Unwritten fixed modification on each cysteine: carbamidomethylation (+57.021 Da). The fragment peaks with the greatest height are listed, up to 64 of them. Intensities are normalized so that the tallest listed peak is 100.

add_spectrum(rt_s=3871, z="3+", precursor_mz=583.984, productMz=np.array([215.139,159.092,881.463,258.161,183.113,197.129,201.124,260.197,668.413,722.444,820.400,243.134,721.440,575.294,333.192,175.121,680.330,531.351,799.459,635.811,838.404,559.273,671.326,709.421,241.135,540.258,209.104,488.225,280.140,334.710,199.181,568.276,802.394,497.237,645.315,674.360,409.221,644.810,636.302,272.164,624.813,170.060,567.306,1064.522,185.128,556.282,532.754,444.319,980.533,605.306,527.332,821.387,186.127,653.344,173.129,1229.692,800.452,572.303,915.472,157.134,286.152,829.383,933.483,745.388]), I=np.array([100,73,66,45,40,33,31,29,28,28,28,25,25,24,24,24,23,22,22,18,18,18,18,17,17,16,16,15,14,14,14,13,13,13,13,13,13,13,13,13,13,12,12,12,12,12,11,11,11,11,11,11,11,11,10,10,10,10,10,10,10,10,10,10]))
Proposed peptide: ELAAHTQSIMHSALIK
Match probability: 0.90
Molecular formula: C76H128N22O23S | Matched intensity: 35% | Backbone bonds with an ion: 7 of 15 | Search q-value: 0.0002 | Source protein: Eukaryotic translation initiation factor 4E transporter-like (A0A8R2QZT8) | Residues: 773-788 | Taxon: Bombyx mori | Neutral mass: 1748.930 Da
Identified fragments:
* 215.14 = a(2)
* 243.13 = b(2)
* 260.20 = y(2)
* 280.14 = int(AAH)
* 334.71 = y(6)++
* 409.22 = int(HSAL)
* 444.32 = y(4)
* 531.35 = y(5)
* 532.75 = b(10)-H2O++
* 605.31 = b(6)-H2O
* 644.81 = b(12)-H2O++
* 645.32 = b(12)-H2O++ 13C
* 668.41 = y(6)
* 674.36 = y(12)-H2O++
* 680.33 = b(13)-H2O++
* 799.46 = y(7)
* 820.40 = b(8)-H2O
* 821.39 = b(8)-NH3
* 838.40 = b(8)
* 933.48 = b(9)-H2O
* 1064.52 = b(10)-H2O

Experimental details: Species of origin: Bombyx mori. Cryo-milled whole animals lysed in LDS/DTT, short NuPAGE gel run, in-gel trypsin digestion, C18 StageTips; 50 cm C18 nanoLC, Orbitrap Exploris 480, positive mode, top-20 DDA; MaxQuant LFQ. Sample details: material: whole animal; time: egg, freshly laid (white); stage: egg. The protein sample was treated with trypsin for digestion. For these measurements the instrument was Orbitrap Exploris 480 and fragmentation was done by HCD.